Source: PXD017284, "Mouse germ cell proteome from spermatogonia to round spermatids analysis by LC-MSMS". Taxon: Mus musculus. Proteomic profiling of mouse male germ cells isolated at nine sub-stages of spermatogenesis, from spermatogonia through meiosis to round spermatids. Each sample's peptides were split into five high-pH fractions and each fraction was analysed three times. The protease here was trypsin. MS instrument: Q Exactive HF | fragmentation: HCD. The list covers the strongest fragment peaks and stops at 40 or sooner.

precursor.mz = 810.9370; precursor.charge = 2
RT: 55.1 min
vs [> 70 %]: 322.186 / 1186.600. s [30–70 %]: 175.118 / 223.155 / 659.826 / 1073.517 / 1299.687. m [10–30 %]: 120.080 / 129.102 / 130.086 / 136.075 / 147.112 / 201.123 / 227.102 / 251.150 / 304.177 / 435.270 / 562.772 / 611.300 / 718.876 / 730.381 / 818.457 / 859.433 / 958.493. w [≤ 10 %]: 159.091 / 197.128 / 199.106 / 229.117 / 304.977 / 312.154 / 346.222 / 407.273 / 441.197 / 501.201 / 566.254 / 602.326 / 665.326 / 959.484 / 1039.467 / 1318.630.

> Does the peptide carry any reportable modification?
Nope.

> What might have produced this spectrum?
AIHILDVEQGQLER
Posterior probability: 0.99

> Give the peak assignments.
175.118 -> y1; 201.123 -> LD-CO internal; 223.155 -> IH-CO internal; 229.117 -> LD internal; 251.150 -> IH internal; 304.177 -> b3-H2O; 322.186 -> b3; 407.273 -> a4; 435.270 -> b4; 602.326 -> y5; 718.876 -> y12 2+; 730.381 -> y6; 958.493 -> y8; 1073.517 -> y9; 1186.600 -> y10; 1299.687 -> y11

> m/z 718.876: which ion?
m/z 718.876: y12 2+, the last 12 residues (HILDVEQGQLER), charge 2+.